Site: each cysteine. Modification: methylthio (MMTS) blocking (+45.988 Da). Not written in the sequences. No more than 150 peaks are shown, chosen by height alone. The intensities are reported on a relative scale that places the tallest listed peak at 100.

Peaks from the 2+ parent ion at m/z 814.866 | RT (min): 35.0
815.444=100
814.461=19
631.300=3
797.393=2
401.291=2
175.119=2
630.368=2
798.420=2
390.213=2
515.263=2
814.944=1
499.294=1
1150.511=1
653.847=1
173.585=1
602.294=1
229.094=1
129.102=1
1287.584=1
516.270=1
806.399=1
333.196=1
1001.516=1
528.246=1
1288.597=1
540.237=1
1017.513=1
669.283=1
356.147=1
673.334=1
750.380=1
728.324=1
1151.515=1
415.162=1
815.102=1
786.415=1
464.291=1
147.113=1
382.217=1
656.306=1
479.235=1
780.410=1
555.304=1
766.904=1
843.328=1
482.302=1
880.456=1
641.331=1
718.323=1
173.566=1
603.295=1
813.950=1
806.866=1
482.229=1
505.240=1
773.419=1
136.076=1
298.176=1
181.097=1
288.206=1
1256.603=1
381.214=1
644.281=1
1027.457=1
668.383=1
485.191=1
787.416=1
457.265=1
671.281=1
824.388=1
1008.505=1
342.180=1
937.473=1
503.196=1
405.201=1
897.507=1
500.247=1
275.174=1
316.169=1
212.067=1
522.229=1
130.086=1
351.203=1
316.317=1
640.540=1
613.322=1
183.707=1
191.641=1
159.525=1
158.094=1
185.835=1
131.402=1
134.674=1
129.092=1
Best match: NNIHCNTIAPN[Deamidated]AGSR
ID confidence: 0.99
Monoisotopic mass: 1627.7195 Da
Bond coverage: 10 of 14
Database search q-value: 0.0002
Species: Mus musculus
Peak identities: 175.119 (y1), 390.213 (y4), 505.240 (y5), 602.294 (y6), 673.334 (y7), 786.415 (y8), 1001.516 (y10), 1150.511 (y11), 1287.584 (y12), 644.281 (y12++), 229.094 (b2), 342.180 (b3), 479.235 (b4), 843.328 (b7), 1027.457 (b9), 158.094 (y1-NH3), 656.306 (y7-NH3), 212.067 (b2-NH3), 603.295 (y6 isotope), 787.416 (y8 isotope), 1151.515 (y11 isotope), 1288.597 (y12 isotope)

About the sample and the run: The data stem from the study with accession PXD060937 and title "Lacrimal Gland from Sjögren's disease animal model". The sample derives from Mus musculus. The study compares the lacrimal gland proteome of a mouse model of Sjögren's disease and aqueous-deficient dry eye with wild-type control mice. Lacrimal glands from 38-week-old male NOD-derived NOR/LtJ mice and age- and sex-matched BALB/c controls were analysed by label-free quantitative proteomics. Sample details: material: lacrimal gland; strain: BALB/c; health: healthy control; time: 38 weeks of age; extract: urea lysate, S-Trap tryptic digest. The protease used was trypsin. For these measurements the instrument was Orbitrap Fusion ETD and fragmentation was done by HCD.